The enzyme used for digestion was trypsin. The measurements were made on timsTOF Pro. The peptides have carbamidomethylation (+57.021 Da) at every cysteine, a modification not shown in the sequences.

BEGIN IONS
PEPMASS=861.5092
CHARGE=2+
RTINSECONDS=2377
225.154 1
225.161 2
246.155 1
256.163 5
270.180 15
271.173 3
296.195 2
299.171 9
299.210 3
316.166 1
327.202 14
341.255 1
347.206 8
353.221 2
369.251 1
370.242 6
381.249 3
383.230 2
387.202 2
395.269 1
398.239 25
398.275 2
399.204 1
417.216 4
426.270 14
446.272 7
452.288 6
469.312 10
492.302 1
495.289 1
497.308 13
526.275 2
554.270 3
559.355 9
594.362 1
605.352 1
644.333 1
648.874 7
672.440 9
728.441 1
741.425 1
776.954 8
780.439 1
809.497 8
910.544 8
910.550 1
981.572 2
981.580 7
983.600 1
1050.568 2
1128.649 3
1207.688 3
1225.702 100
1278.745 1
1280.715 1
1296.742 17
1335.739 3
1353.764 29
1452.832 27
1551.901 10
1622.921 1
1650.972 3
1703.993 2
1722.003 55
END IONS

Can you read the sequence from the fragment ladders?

Precursor: m/z 861.5092; charge: 2+; neutral mass: 1721.004 Da.

In the y series, reading runs from the C-terminus and begins at water plus a proton (19.018):
y2 246.155: +227.137 = perhaps A + R, or L/I + N, or Q + V (order unknown)
y3 347.206: +101.051 = T
y4 446.272: +99.066 = V
y5 559.355: +113.083 = L/I
y6 672.440: +113.085 = L/I
y7 809.497: +137.057 = H
y8 910.544: +101.047 = T
y9 981.580: +71.036 = A
y10 1128.649: +147.069 = F
y11 1225.702: +97.053 = P
y12 1296.742: +71.040 = A
y13 1353.764: +57.022 = G
y14 1452.832: +99.068 = V
y15 1551.901: +99.069 = V
y16 1650.972: +99.071 = V
Step from the last y ion to MH+: 71.04 = A

b ladder (N-terminus first), start = proton (1.007):
b ion 270.180: +269.173 = perhaps L/I + R (order unknown)
b ion 369.251: +99.071 = V
b ion 426.270: +57.019 = G
b ion 497.308: +71.038 = A
b ion 594.362: +97.054 = P
b ion 741.425: +147.063 = F
b ion 1050.568: +309.143 = a stretch that the mass alone does not identify

Putting the steps together: AVVVGAPFATHLLVT{227.137}. This is not a full sequence. L is written for L/I.

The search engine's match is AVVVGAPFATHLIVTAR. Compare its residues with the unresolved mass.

AR accounts for the 227.137 gap (calc. 227.138).
The whole peptide comes to 1720.999 Da, against 1721.004 measured.

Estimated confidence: almost certain, 99%
Peak labels:
246.155,y_2
256.163,int VVG
270.180,b_3
316.166,int APF
327.202,int VVGA
341.255,a_4
347.206,y_3
369.251,b_4
387.202,int APFA
398.275,a_5
417.216,int PFAT
426.270,b_5
446.272,y_4
469.312,a_6
497.308,b_6
554.270,int PFATH
559.355,y_5
594.362,b_7
648.874,y_12 2+
672.440,y_6
741.425,b_8
809.497,y_7
910.544,y_8
981.580,y_9
1050.568,b_11
1128.649,y_10
1207.688,y_11-H2O
1225.702,y_11
1278.745,y_12-H2O
1296.742,y_12
1335.739,y_13-H2O
1353.764,y_13
1452.832,y_14
1551.901,y_15
1650.972,y_16
1722.003,precursor